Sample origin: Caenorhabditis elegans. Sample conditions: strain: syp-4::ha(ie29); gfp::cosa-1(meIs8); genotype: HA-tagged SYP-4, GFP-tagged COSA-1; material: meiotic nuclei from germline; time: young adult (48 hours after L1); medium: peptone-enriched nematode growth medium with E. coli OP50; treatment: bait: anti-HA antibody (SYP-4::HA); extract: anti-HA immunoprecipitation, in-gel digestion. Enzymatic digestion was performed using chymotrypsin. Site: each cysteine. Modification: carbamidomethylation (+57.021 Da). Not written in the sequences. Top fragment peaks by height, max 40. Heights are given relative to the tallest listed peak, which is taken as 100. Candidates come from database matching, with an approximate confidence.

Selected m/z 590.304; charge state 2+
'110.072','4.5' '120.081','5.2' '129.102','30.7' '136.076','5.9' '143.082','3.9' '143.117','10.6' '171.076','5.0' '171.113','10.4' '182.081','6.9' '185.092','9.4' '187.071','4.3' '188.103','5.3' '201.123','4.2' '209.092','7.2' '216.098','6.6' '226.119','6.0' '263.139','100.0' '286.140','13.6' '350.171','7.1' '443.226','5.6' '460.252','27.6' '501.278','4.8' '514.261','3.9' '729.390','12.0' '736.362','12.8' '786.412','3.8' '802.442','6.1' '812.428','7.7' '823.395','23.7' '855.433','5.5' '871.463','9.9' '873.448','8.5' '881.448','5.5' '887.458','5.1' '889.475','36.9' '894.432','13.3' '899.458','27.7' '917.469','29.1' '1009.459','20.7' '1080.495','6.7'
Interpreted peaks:
120.08  imm F
263.14  y(2)+
286.14  int. TSP
350.17  y(3)+
501.28  b(4)+
729.39  b(6)+
812.43  b(7)-H2O+
889.48  a(8)+
899.46  b(8)-H2O+
917.47  b(8)+
Assignment: SRKEVETSPF (prob. 90%)
Modifications: none; Calculated monoisotopic mass: 1178.5932 Da; Matched intensity: 47%; Cleavages seen: 4 of 9; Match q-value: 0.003; Protein: Endoplasmin homolog (enpl-1, Q22235); Protein's organism: Caenorhabditis elegans; Measured neutral mass: 1178.593 Da; Residues whose order the peaks leave open: S1-E4, V5-E6, P9-F10